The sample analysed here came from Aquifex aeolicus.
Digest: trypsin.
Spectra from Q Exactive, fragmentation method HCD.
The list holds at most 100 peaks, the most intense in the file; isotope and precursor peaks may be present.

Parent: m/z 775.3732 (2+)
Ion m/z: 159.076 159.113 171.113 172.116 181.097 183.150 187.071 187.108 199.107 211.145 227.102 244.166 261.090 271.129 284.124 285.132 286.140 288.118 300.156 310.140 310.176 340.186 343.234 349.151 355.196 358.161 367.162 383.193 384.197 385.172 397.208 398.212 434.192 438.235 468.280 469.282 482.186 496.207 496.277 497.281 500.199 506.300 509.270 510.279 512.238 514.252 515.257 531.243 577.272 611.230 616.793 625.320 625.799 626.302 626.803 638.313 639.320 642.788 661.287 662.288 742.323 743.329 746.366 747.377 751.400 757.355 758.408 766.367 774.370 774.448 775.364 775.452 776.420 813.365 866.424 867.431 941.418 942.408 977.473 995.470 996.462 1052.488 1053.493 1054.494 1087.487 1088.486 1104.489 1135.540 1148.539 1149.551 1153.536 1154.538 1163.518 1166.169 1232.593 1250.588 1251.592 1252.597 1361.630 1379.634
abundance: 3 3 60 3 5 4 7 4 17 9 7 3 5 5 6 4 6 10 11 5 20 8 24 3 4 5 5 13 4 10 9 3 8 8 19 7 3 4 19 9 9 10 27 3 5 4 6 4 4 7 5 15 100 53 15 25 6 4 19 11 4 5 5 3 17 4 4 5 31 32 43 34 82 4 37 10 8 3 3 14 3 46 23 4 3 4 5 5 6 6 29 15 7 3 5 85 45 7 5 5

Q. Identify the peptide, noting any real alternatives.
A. GIEPTGEDIEAQYK - almost certain, 99%

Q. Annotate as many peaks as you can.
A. 159.076: internal-TG; 171.113: b2; 172.116: b2+i; 181.097: internal-PT-H2O; 187.071: internal-GE; 199.107: internal-PT; 227.102: internal-EP; 288.118: internal-TGE; 300.156: b3; 310.176: y2; 340.186: internal-IEP; 358.161: internal-EDI; 385.172: internal-EPTG; 397.208: b4; 398.212: b4+i; 438.235: y3; 500.199: internal-PTGED; 509.270: y4; 577.272: y10²⁺; 616.793: y11-H2O²⁺; 625.799: y11²⁺; 626.302: y11²⁺+i; 626.803: y11²⁺+2i; 638.313: y5; 639.320: y5+i; 751.400: y6; 766.367: prec-H2O²⁺; 866.424: y7; 867.431: y7+i; 995.470: y8; 1052.488: y9; 1053.493: y9+i; 1054.494: y9+2i; 1153.536: y10; 1154.538: y10+i; 1250.588: y11; 1251.592: y11+i; 1252.597: y11+2i; 1361.630: y12-H2O; 1379.634: y12